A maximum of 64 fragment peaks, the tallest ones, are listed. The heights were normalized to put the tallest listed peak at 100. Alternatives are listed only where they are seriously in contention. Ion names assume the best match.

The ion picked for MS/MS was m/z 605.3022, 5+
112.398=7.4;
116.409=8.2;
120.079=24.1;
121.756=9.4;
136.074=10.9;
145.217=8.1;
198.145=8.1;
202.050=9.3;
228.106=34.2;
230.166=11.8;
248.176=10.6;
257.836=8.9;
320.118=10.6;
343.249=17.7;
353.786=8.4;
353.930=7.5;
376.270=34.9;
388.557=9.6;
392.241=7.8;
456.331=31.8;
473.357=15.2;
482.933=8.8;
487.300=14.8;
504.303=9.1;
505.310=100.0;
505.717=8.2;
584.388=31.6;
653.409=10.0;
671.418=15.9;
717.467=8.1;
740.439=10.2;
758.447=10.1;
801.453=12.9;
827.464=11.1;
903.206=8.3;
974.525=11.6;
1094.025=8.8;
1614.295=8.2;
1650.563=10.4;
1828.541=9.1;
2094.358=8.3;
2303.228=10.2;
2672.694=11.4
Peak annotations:
120.079,F immonium
136.074,Y immonium
230.166,whole tag
320.118,int(GDF)
343.249,b1
376.270,y1
456.331,b2
487.300,y2-H2O
505.310,y2
584.388,b3
653.409,b4-H2O
671.418,b4
740.439,b5-H2O
758.447,b5
801.453,y5-CH4SO
827.464,b6-H2O
974.525,b7
Putative IDs:
1. (+229.16)-ILQSSSEVGYDAM(+15.99)LGDFVNM(+15.99)VEK(+229.16): very likely, 90%
Formula: C126[13C]8H214N28[15N]2O44S2
Explained intensity: 59%
Bonds covered: 8 of 22
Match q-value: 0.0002
Protein match: 60 kDa heat shock protein, mitochondrial (Hspd1, P63038)
Stretches of unproven order: S6-E7, V8-V21

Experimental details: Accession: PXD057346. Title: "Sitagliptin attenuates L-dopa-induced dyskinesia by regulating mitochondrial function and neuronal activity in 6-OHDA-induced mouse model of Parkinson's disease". Sampled organism(s): Mus musculus. Sample details: run type: fraction series; material: striatum; mixed conditions: vehicle + L-dopa and sitagliptin + L-dopa; fraction: fraction 03. Protease for the digest: trypsin. Acquired on Orbitrap Exploris 240 with HCD.